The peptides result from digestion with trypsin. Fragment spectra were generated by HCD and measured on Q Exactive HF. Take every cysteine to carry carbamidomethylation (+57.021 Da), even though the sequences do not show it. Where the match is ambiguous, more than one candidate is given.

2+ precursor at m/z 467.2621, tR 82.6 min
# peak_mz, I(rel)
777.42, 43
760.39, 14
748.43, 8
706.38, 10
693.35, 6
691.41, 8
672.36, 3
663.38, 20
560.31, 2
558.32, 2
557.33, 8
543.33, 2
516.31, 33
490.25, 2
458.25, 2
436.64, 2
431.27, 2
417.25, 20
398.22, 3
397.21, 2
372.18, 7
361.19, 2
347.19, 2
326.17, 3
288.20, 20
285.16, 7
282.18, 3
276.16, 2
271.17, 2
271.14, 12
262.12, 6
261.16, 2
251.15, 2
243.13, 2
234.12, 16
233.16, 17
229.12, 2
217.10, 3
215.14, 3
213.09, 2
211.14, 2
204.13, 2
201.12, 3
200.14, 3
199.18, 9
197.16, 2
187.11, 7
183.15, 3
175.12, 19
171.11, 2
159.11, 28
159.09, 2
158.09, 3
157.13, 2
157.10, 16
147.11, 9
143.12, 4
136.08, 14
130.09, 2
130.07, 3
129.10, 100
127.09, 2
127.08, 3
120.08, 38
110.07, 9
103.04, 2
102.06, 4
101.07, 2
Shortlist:
  GVNFVELR: 0.99
Modified residues: none
Calculated mass: 932.5080 Da
Share of listed intensity explained: 63%
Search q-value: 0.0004
Observed mass: 932.510 Da
Order not shown by the fragments: G1-V2
What each peak is: 102.06 immonium E | 120.08 immonium F | 129.10 a2 | 157.10 b2 | 158.09 y1-NH3 | 175.12 y1 | 201.12 internal VE-CO | 215.14 internal EL-CO | 229.12 internal VE | 234.12 internal NF-CO | 243.13 internal EL | 262.12 internal NF | 271.14 b3 | 271.17 y2-NH3 | 288.20 y2 | 361.19 internal VNF | 417.25 y3 | 458.25 precursor-H2O++ | 516.31 y4 | 663.38 y5 | 760.39 y6-NH3 | 777.42 y6